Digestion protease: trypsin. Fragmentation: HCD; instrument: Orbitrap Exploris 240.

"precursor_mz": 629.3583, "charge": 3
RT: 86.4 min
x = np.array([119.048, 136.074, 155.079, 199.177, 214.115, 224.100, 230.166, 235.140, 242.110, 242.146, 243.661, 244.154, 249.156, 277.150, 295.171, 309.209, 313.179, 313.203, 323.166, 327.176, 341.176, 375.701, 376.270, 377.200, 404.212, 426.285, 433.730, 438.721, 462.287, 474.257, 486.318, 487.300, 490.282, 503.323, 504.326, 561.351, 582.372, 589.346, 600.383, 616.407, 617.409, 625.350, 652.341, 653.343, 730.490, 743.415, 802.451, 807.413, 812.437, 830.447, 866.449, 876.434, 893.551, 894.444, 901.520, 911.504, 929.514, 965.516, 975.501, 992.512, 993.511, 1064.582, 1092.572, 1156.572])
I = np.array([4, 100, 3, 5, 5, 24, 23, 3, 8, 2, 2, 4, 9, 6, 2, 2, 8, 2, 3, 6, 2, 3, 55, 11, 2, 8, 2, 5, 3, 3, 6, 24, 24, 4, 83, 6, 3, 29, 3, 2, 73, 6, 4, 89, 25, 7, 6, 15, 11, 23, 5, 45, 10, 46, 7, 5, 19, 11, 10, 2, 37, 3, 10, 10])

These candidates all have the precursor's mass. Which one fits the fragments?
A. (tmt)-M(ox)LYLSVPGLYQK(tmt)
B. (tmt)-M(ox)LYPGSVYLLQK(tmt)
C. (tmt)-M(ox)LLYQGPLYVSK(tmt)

Select B ((tmt)-M(ox)LYPGSVYLLQK(tmt)).

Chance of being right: 0.99
Assignments: y1 at 376.270 | y2 at 504.326 | y3 at 617.409 | y3++ at 309.209 | y4 at 730.490 | y5 at 893.551 | b1 at 377.200 | b2 at 490.282 | b3 at 653.343 | b5 at 807.413 | b6 at 894.444 | b7 at 993.511 | b8 at 1156.572 | y2-H2O at 486.318 | y2-NH3 at 487.300 | y2-NH3++ at 244.154 | y3-NH3 at 600.383 | b2-CH4SO at 426.285 | b3-CH4SO at 589.346 | b5-CH4SO at 743.415 | b6-CH4SO at 830.447 | b6-H2O at 876.434 | b7-CH4SO at 929.514 | b7-H2O at 975.501 | b8-CH4SO at 1092.572 | a2 at 462.287 | a3 at 625.350 | a6 at 866.449 | a7 at 965.516 | int(PG) at 155.079 | int(PGS-H2O) at 224.100 | int(PGS) at 242.110 | int(LQ) at 242.146 | int(LY-CO) at 249.156 | int(LY) at 277.150 | int(PGSV) at 341.176 | imm(Y) at 136.074 | intact tag at 230.166